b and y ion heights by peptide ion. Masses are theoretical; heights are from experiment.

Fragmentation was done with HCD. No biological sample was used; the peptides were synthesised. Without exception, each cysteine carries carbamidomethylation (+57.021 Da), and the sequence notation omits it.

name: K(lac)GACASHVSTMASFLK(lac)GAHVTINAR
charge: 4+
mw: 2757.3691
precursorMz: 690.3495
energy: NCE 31
No.	m/z (Th)	Intensity [%]	Ion
1	175.119	14	y1
2	246.156	5	y2
3	258.145	23	b2
4	329.182	25	b3
5	337.203	1	y6++
6	360.199	13	y3
7	405.733	15	y7++
8	425.194	1	b12+++
9	441.251	7	y8++
10	454.204	1	b13+++
11	469.762	14	y9++
12	473.283	8	y4
13	489.213	1	b4
14	569.820	21	y10++
15	574.331	44	y5
16	626.362	15	y11++
17	647.282	1	b6
18	673.399	33	y6
19	699.896	17	y12++
20	704.705	8	y19+++
21	733.716	1	y20+++
22	743.412	25	y13++
23	757.395	5	y21+++
24	778.931	32	y14++
25	810.458	28	y7
26	810.739	1	y22+++
27	844.451	13	y15++
28	853.425	17	y24+++
29	881.495	12	y8
30	883.409	1	b8
31	894.975	8	y16++
32	938.491	100	y17++
33	938.517	100	y9
34	939.448	2	b17++
35	988.025	9	y18++
36	1043.496	1	b19++
37	1056.555	2	y19++
38	1093.030	1	b20++
39	1100.071	2	y20++
40	1135.589	1	y21++
41	1138.633	24	y10
42	1251.717	8	y11
43	1398.785	2	y12
44	1485.817	3	y13
45	1556.854	1	y14
46	1620.751	1	b15
47	1687.895	1	y15

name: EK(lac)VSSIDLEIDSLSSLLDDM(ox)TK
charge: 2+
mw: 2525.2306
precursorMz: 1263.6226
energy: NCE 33
No.	m/z (Th)	Intensity [%]	Ion
1	147.113	14	y1
2	330.166	100	b2
3	395.196	26	y3
4	429.234	51	b3
5	510.223	32	y4
6	516.266	11	b4
7	603.298	10	b5
8	625.250	19	y5
9	738.334	23	y6
10	851.418	9	y7
11	938.450	26	y8
12	962.477	11	y17++
13	1025.482	20	y9
14	1073.536	30	b9
15	1138.566	9	y10
16	1225.598	18	y11
17	1340.625	21	y12
18	1453.709	53	y13
19	1810.863	11	y16

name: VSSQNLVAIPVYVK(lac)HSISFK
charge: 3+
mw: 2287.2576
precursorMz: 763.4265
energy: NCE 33
No.	m/z (Th)	Intensity [%]	Ion
1	147.113	17	y1
2	187.108	8	b2
3	381.213	10	y3
4	581.329	13	y5
5	688.882	73	y11++
6	718.388	19	y6
7	745.424	12	y12++
8	780.943	7	y13++
9	830.477	12	y14++
10	918.504	15	y7
11	1009.568	6	b10
12	1017.573	12	y8
13	1180.636	24	y9
14	1279.704	10	y10
15	1376.757	100	y11
16	1560.878	10	y13

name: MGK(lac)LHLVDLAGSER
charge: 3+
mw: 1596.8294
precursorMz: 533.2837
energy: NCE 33
No.	m/z (Th)	Intensity [%]	Ion
1	175.119	100	y1
2	189.069	10	b2
3	320.168	13	b5++
4	376.710	9	b6++
5	389.185	20	b3
6	391.194	8	y3
7	448.215	97	y4
8	483.758	15	b8++
9	519.252	87	y5
10	548.791	17	y10++
11	605.333	10	y11++
12	632.336	45	y6
13	639.328	36	b5
14	733.902	62	y13++
15	747.363	76	y7
16	752.412	16	b6
17	846.432	60	y8
18	851.481	11	b7
19	959.516	40	y9
20	966.508	44	b8
21	1096.575	22	y10